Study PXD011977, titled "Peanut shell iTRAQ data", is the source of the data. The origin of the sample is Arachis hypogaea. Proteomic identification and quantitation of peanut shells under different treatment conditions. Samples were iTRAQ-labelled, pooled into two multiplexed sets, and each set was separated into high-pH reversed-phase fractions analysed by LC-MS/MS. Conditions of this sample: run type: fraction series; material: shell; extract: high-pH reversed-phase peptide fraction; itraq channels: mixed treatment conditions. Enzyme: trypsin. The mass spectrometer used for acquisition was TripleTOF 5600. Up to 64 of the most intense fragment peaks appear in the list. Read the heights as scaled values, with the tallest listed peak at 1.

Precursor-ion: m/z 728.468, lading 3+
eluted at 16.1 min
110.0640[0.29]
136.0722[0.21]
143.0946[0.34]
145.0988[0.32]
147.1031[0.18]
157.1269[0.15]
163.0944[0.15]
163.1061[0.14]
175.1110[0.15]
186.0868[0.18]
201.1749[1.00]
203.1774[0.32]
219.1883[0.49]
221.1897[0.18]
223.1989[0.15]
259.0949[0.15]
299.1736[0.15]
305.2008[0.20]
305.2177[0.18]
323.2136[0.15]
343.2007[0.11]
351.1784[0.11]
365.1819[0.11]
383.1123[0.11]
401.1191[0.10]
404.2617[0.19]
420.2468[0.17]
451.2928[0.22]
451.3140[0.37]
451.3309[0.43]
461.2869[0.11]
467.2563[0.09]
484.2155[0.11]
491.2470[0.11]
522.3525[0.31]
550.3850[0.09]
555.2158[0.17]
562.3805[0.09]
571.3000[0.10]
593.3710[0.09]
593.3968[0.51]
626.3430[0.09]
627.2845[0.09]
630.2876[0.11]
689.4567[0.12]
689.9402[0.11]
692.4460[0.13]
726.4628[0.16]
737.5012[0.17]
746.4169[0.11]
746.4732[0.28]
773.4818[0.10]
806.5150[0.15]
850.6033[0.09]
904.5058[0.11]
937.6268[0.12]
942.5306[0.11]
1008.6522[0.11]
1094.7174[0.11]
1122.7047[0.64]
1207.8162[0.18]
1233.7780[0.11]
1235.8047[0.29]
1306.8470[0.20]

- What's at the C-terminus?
  K = lysine.

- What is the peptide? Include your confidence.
  [iTRAQ8plex]-K[iTRAQ8plex]ISANIAANVAAK[iTRAQ8plex], 99%

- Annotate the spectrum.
    299.1736 internal ANI
  451.3140 y(1)
  522.3525 y(2)
  593.3968 y(3)
  737.5012 b(1)
  746.4732 b(9)++
  806.5150 y(5)
  850.6033 b(2)
  937.6268 b(3)
  1008.6522 b(4)
  1094.7174 a(5)
  1122.7047 b(5)
  1235.8047 b(6)
  1306.8470 b(7)

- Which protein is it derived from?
  Malic enzyme (Ahy_A09g046418, A0A445BPR5), residues 1880 to 1892 (not unique: other genes encoding it, 3).

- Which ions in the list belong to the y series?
  y1, y2, y3 and y5.